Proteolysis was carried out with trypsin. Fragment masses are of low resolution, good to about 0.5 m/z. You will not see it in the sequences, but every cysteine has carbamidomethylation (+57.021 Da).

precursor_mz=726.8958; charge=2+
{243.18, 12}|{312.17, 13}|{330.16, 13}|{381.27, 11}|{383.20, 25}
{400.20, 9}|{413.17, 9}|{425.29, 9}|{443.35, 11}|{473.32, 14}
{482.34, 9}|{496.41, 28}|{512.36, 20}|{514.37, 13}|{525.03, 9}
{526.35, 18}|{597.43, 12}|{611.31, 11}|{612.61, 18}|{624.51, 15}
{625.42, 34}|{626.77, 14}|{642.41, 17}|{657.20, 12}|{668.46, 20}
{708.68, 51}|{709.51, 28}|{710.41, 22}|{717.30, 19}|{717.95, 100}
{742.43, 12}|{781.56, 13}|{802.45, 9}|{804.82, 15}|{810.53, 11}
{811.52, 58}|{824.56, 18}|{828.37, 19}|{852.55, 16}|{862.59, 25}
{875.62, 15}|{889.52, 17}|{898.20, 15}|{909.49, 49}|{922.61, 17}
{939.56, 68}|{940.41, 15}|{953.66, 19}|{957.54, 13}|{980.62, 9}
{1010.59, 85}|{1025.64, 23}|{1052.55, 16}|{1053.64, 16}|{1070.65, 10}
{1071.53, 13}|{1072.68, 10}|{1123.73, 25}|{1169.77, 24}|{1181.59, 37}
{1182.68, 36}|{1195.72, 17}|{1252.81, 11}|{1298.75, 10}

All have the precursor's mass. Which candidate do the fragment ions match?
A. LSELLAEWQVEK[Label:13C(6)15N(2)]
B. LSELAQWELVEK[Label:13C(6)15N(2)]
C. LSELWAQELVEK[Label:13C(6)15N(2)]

LSELAQWELVEK[Label:13C(6)15N(2)], labeled B. Looking at matched b and y ions, we get 10 for A, 18 for B and 16 for C.

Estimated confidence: confident, 99%
Explained peaks: 312.17 (b3-H2O); 330.16 (b3); 383.20 (y3); 425.29 (b4-H2O); 443.35 (b4); 496.41 (y4); 514.37 (b5); 625.42 (y5); 642.41 (b6); 717.95 (precursor-H2O 2+); 810.53 (b7-H2O); 811.52 (y6); 828.37 (b7); 939.56 (y7); 940.41 (y7 isotope); 957.54 (b8); 1010.59 (y8); 1052.55 (b9-H2O); 1070.65 (b9); 1123.73 (y9); 1169.77 (b10); 1252.81 (y10); 1298.75 (b11)